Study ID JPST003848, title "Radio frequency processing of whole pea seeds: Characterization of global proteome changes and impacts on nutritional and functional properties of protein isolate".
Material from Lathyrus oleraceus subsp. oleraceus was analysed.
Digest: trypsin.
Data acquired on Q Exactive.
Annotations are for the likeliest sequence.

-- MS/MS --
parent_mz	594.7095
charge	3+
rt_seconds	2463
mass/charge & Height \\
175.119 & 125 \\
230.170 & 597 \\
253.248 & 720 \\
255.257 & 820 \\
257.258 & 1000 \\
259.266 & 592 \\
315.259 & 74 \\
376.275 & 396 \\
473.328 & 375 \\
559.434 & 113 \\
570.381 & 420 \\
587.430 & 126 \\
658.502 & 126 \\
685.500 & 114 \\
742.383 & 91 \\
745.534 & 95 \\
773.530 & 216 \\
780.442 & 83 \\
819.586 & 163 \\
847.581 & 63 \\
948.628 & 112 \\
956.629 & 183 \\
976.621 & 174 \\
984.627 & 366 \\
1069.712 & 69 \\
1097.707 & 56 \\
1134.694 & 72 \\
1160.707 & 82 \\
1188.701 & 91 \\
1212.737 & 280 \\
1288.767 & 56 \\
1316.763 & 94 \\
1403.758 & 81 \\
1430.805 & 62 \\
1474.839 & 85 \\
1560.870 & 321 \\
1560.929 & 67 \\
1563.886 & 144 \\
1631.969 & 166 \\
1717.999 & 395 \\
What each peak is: 230.17 tag ion, 376.28 y(1)+, 473.33 y(2)+, 559.43 a(1)+, 570.38 y(3)+, 587.43 b(1)+, 658.50 a(2)+, 745.53 a(3)+, 773.53 b(3)+, 956.63 a(5)+, 984.63 b(5)+, 1069.71 a(6)+, 1097.71 b(6)+, 1212.74 b(7)+
Peptide: (+229.16)-K(+229.16)VSPNIDPPK(+229.16) - secure
Modified residues: a TMT 6/10/11-plex tag on the N-terminus, a TMT 6/10/11-plex tag on K1 and a TMT 6/10/11-plex tag on K10 | Calculated monoisotopic mass: 1781.1020 Da | Intensity explained: 37% | Cleavages seen: 7 of 9 | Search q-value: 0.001 | Precursor neutral mass: 1781.107 Da